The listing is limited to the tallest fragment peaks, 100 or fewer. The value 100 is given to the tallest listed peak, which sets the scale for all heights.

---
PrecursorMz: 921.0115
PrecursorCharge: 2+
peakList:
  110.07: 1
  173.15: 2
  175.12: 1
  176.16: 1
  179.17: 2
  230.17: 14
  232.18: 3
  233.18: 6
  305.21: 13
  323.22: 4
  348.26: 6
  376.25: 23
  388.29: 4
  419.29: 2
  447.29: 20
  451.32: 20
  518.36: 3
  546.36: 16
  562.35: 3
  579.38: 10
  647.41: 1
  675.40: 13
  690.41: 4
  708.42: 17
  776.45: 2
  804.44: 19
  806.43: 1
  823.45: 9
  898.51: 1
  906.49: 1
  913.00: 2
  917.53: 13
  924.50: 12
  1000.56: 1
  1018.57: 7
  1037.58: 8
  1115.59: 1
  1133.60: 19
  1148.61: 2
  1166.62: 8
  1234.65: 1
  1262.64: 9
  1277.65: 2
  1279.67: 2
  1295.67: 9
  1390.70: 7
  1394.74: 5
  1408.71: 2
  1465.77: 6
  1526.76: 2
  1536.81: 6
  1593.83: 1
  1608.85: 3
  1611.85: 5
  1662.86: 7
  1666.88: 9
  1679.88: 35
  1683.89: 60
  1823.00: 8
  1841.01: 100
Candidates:
* [TMTpro]-AAVEQ[Deamidated]LTDEQK[TMTpro]: firm
Molecular formula: C67[13C]14H135N15[15N]4O28; Mass error: +0.5 ppm; Intensity explained: 69%; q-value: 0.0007; Protein: Calglandulin (TNNC1, A0A9F2R9L1); Taxon: Python bivittatus; Observed mass: 1840.008 Da
Assignments: 451.32 is y1, 579.38 is y2, 708.42 is y3, 823.45 is y4, 924.50 is y5, 1037.58 is y6, 1166.62 is y7, 1295.67 is y8, 1394.74 is y9, 1465.77 is y10, 376.25 is b1, 447.29 is b2, 546.36 is b3, 675.40 is b4, 804.44 is b5, 917.53 is b6, 1018.57 is b7, 1133.60 is b8, 1262.64 is b9, 1390.70 is b10, 562.35 is y2-NH3, 690.41 is y3-H2O, 806.43 is y4-NH3, 906.49 is y5-H2O, 1148.61 is y7-H2O, 1277.65 is y8-H2O, 1000.56 is b7-H2O, 1115.59 is b8-H2O, 348.26 is a1, 419.29 is a2, 518.36 is a3, 647.41 is a4, 776.45 is a5, 1234.65 is a9, 1841.01 is parent, 305.21 is tag ion

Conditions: Sample from Python bivittatus. The proteins had been digested by trypsin. Source instrument: Q Exactive HF-X. Fragment peaks have been charge-reduced to 1+ wherever their charge could be determined.